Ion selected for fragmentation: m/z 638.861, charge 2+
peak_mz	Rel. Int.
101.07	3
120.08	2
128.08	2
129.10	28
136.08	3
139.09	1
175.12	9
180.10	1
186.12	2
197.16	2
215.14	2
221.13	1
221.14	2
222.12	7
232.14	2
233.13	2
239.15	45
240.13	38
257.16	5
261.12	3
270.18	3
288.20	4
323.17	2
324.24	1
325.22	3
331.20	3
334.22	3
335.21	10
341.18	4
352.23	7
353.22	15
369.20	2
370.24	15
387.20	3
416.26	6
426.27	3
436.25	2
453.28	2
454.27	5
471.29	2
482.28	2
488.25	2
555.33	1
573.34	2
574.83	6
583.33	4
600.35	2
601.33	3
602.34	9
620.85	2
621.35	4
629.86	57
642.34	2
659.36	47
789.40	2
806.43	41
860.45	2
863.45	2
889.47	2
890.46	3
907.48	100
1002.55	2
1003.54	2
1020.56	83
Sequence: QKITFGWQLR, probability 99%
Explained intensity: 81%
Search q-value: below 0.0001
Peak assignments: 907.48: y7, 1020.56: y8, 629.86: parent-H2O^2+, 659.36: y5, 239.15: b2-H2O, 806.43: y6, 240.13: b2-NH3, 370.24: b3, 353.22: b3-NH3, 175.12: y1, 602.34: y4, 352.23: b3-H2O, 416.26: y3, 574.83: y9^2+, 257.16: b2, 454.27: b4-NH3, 288.20: y2, 601.33: b5-NH3, 890.46: y7-NH3, 101.07: a1, 1002.55: y8-H2O, 120.08: Imm-F, 215.14: int. IT, 889.47: y7-H2O, 453.28: b4-H2O, 600.35: b5-H2O, 471.29: b4, 789.40: y6-NH3, 1003.54: y8-NH3, 642.34: y5-NH3

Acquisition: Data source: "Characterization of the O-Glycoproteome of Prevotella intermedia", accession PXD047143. Derived from Prevotella intermedia ATCC 25611 = DSM 20706. Conditions of this sample: strain: ATCC 25611. Proteins were cut into peptides with trypsin. MS used: Orbitrap Fusion Lumos.